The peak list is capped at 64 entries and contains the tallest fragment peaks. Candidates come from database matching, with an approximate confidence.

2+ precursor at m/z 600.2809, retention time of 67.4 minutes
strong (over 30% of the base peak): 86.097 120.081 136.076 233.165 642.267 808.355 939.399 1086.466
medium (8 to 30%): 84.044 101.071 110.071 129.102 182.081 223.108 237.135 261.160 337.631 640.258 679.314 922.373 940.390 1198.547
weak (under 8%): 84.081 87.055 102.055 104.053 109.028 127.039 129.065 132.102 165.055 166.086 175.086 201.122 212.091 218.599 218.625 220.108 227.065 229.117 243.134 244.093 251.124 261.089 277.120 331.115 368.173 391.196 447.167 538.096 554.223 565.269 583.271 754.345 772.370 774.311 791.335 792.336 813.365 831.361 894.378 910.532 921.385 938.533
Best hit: IFMENRNEF
Match confidence: firm, 99%
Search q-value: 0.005
Source protein: Long-chain fatty acid transport protein 4 (SLC27A4, Q6P1M0)
Residues whose order the peaks leave open: R6-E8
Fragment annotation: 166.086 -> y1; 565.269 -> y4; 679.314 -> y5; 808.355 -> y6; 939.399 -> y7; 1086.466 -> y8; 261.160 -> b2; 277.120 -> y2-18; 791.335 -> y6-17; 921.385 -> y7-18; 922.373 -> y7-17; 233.165 -> a2; 244.093 -> EN internal; 261.089 -> ME internal; 84.044 -> imm. E-18; 86.097 -> imm. L/I; 87.055 -> imm. N; 102.055 -> imm. E; 104.053 -> imm. M; 120.081 -> imm. F

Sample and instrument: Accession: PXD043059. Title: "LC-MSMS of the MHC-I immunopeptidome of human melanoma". Species: Homo sapiens. Sample details: extract: MHC class I immunoprecipitated peptides. Digestion: none; peptides measured without protease treatment. Acquisition instrument: orbitrap.